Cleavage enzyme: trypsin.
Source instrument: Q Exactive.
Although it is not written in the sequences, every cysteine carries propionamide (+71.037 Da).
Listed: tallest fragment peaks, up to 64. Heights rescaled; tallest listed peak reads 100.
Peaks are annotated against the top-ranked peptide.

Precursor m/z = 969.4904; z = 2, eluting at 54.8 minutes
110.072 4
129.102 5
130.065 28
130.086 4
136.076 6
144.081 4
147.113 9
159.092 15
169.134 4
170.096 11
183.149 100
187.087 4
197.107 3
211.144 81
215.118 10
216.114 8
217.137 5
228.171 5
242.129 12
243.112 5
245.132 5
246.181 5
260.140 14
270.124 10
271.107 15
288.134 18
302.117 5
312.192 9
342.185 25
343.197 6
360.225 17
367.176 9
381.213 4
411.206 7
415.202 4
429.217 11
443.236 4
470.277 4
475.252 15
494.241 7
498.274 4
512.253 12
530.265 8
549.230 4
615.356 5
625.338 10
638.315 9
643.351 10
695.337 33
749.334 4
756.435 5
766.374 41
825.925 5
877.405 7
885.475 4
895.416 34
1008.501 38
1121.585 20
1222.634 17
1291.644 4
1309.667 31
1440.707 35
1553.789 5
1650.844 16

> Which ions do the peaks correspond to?
147.113  y1
246.181  y2
360.225  y3
475.252  y4
638.315  y5
695.337  y6
766.374  y7
895.416  y8
1008.501  y9
1121.585  y10
1222.634  y11
1309.667  y12
1440.707  y13
1553.789  y14
1650.844  y15
825.925  y15++
288.134  b2
498.274  b4
129.102  y1-H2O
130.086  y1-NH3
228.171  y2-H2O
343.197  y3-NH3
877.405  y8-H2O
1291.644  y12-H2O
270.124  b2-H2O
367.176  b3-H2O
260.140  a2
470.277  a4
183.149  internal PI-CO
211.144  internal PI
217.137  internal IM-CO
245.132  internal IM
312.192  internal TPI
342.185  internal PIM
429.217  internal PIMS
443.236  internal TPIM
530.265  internal PIMST
643.351  internal PIMSTL
136.076  imm(Y)
159.092  imm(W)

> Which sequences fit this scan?
WTPIMSTLLEAGYDNVK (almost certain)

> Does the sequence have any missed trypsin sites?
No, none.

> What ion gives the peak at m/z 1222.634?
Ion: y11. m/z: 1222.634. Corresponds to the last 11 residues (TLLEAGYDNVK), charge 1+.

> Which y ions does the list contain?
y1, y2, y3, y4, y5, y6, y7, y8, y9, y10, y11, y12, y13, y14 and y15.

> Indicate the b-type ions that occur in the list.
b2 and b4.